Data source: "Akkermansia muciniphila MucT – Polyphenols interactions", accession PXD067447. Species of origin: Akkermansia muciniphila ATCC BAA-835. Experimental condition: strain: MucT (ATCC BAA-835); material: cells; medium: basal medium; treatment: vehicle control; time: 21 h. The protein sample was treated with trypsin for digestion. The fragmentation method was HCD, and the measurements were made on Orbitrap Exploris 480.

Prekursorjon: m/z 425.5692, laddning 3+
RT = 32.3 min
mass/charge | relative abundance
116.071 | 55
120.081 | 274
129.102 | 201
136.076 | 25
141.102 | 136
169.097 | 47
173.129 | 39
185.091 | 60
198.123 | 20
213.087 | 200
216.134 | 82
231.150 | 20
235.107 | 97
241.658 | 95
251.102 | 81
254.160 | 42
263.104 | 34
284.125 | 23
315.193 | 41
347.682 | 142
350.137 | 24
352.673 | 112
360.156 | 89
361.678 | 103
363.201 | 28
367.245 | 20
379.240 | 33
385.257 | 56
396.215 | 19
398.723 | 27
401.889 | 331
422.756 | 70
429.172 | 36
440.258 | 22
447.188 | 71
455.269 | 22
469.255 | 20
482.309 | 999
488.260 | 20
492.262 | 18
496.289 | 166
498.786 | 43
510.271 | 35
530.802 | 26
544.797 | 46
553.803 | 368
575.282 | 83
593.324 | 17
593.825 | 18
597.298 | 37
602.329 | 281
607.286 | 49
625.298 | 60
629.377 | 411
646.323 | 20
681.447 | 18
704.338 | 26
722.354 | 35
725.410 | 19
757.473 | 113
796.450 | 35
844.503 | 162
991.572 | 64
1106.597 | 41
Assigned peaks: y1 +P at 116.071, y3 +RL at 385.257, y4 +P at 482.309, y4^2 at 241.658, y5 +F at 629.377, y5^2 at 315.193, y6 +K at 757.473, y6^2 at 379.240, y7 +S at 844.503, y7^2 at 422.756, y8 +F at 991.572, y8^2 at 496.289, y9 +D at 1106.597, y9^2 at 553.803, y10^2 +P at 602.329, y10^3 at 401.889, b2 +AP at 169.097, b3 +D at 284.125, b6 +FSK at 646.323, y3-H2O at 367.245, y9-H2O^2 at 544.797, y10-H2O^2 at 593.324, a2 at 141.102, int. PD-CO at 185.091, int. SK-H2O at 198.123, int. PD at 213.087, int. SK at 216.134, int. FS at 235.107, int. PR at 254.160, int. DF at 263.104, int. DFS at 350.137, int. PDF at 360.156, int. FSK at 363.201, int. PDFS at 447.188, int. FSKF at 510.271, int. PDFSK at 575.282, int. PDFSKF at 722.354, immonium F at 120.081, y10-H2O^2 13C at 593.825
Candidates:
- APDFSKFPRLP, probability 99%
Modified residues: none; Elemental formula: C61H91N15O15; Mass error: +3.0 ppm; Matched intensity: 80%; Protein: 1,4-dihydroxy-2-naphthoyl-CoA synthase (menB, B2UMY4); Residues: 264-274; Species: Akkermansia muciniphila; Precursor neutral mass: 1273.686 Da; Order not fixed by the main ion series: R9-L10